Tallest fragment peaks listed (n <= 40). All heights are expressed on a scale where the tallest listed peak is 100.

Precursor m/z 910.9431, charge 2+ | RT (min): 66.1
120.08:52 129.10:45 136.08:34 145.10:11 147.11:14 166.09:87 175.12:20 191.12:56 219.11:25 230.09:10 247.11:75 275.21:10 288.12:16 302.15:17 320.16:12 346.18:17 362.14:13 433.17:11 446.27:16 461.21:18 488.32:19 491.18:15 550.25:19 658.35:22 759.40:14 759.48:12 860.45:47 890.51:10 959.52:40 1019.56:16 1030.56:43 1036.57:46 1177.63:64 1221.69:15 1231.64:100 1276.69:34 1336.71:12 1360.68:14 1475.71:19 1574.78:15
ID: VM(+15.99)VDEPDEMSAISILR
Chance of being right: 0.99
Elemental formula: C76H129N19O28S2; Theoretical neutral mass: 1819.8696 Da; Explained intensity: 34%; Backbone bonds with an ion: 9 of 15; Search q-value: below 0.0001
Fragment matches: y1 (175.12), y4 (488.32), y7 (759.48), y8 (890.51), y9 (1019.56), y11 (1231.64), y12 (1360.68), y13 (1475.71), y14 (1574.78), b2 (247.11), b3 (346.18), b4 (461.21), a2 (219.11), internal M(+15.99)VD (362.14), internal M(+15.99)VDE (491.18)

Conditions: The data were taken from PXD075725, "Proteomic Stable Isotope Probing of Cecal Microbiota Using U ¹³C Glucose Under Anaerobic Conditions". The sample: organism: mouse cecal microbiota; treatment: 100% U-13C glucose labelling; medium: deoxygenated M9 medium with 0.3 g/L sodium thioglycolate; setting: anaerobic incubation. Digestion: trypsin. Fragmentation was carried out by HCD, with Orbitrap Fusion Lumos as the instrument.